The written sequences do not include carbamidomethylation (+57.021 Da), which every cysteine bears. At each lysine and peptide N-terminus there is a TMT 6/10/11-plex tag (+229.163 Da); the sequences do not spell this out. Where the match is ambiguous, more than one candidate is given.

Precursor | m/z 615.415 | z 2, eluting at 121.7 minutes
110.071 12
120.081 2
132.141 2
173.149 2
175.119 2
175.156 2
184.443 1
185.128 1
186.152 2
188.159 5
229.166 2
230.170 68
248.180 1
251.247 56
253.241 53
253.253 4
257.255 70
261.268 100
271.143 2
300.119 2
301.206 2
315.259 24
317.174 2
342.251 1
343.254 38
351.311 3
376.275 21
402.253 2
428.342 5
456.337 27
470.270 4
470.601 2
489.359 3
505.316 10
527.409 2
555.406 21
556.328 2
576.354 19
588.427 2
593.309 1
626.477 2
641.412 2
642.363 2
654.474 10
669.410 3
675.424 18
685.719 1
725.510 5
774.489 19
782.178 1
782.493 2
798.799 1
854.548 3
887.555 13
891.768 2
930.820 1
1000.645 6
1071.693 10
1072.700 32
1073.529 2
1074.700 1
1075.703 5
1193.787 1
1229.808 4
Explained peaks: {"376.275": "y1", "505.316": "y2", "576.354": "y3", "675.424": "y4", "774.489": "y5", "343.254": "b1", "456.337": "b2", "555.406": "b3", "654.474": "b4", "725.510": "b5", "854.548": "b6", "315.259": "a1", "428.342": "a2", "527.409": "a3", "626.477": "a4", "230.170": "intact tag"}
Potential peptides:
1) LIVVAEK [0.99]
Calculated monoisotopic mass: 1228.8161 Da
Matched intensity: 40%
Bond coverage: 6 of 6
Observed mass: 1228.815 Da

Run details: The biological source of the sample is Mytilus galloprovincialis. Experimental condition: run type: fraction series; material: gills; mixed conditions: control, solvent control (acetone) and TDCPP 10 µg/L at 7 and 28 days; extract: high pH reversed-phase peptide fraction; fraction: fraction 6. Protease for the digest: trypsin. The data come from LTQ Orbitrap Elite.